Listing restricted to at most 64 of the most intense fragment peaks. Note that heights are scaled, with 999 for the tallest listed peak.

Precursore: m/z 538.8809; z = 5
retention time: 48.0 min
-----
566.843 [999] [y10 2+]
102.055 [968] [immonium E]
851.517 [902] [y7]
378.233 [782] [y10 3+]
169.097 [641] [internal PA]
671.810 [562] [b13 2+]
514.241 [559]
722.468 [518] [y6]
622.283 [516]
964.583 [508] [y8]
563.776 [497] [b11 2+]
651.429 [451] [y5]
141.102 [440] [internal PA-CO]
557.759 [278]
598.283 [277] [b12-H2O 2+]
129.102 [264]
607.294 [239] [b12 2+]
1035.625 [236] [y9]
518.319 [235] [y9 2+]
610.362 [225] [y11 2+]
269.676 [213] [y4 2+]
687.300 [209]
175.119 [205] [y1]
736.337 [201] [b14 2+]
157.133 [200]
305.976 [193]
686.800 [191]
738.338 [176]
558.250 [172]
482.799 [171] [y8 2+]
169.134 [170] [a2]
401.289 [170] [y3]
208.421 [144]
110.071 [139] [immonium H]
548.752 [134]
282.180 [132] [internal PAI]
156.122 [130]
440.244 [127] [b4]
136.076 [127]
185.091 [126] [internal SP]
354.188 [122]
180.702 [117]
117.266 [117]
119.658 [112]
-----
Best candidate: VPKDERGSAADSEESPAIEAIHLLR [99%]
Molecular formula: C114H188N34O41
Share of listed intensity explained: 73%
Backbone bonds with an ion: 14 of 24
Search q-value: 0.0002
Protein match: Delta-aminolevulinic acid dehydratase (ALAD, P13716)
Neutral mass: 2689.368 Da

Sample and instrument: The sample was taken from Homo sapiens. Experimental condition: run type: fraction series; material: kidney cortex biopsy, pooled; fraction: gel slice 16. Digested with trypsin. The peptides were measured on Q Exactive HF.